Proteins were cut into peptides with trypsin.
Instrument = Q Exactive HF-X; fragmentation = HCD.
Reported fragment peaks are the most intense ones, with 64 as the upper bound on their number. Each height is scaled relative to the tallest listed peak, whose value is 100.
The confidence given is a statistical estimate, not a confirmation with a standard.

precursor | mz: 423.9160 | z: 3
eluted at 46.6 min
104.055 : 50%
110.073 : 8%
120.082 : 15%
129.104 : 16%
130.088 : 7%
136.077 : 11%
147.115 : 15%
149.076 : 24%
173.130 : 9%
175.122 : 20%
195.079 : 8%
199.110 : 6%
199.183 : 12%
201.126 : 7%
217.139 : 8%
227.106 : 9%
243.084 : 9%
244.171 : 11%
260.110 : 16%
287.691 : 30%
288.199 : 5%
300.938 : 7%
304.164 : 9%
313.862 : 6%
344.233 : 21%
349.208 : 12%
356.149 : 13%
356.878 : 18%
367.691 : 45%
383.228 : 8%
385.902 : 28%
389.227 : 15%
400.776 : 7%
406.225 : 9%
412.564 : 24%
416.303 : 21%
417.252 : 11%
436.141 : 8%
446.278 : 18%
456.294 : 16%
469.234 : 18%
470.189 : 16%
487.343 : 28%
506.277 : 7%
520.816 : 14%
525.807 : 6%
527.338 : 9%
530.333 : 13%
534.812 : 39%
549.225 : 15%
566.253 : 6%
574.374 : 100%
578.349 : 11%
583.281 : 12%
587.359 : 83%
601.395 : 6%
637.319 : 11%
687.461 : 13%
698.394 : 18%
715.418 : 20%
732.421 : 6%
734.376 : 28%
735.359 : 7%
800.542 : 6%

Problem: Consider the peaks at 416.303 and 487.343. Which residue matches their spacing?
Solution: The gap is 71.040, which matches alanine (A), residue mass 71.037.

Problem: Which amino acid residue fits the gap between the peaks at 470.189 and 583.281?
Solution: Gap: 113.092 | Match: leucine or isoleucine (L/I) | Residue mass: 113.084

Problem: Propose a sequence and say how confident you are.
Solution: NPEELISALRK [near certain, 99%]

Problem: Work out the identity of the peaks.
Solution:
  574.37 y5
  287.69 y5 2+
  487.34 y4
  385.90 y10 3+
  416.30 y3
  344.23 y6 2+
  469.23 int. PEEL
  470.19 b4
  129.10 y1-H2O
  456.29 y8-H2O 2+
  147.12 y1
  520.82 y9-H2O 2+
  356.15 int. PEE
  687.46 y6
  583.28 b5
  244.17 y4 2+
  578.35 y10 2+
  195.08 b2-NH3
  130.09 y1-NH3
  400.78 y7 2+
  566.25 b5-NH3
  800.54 y7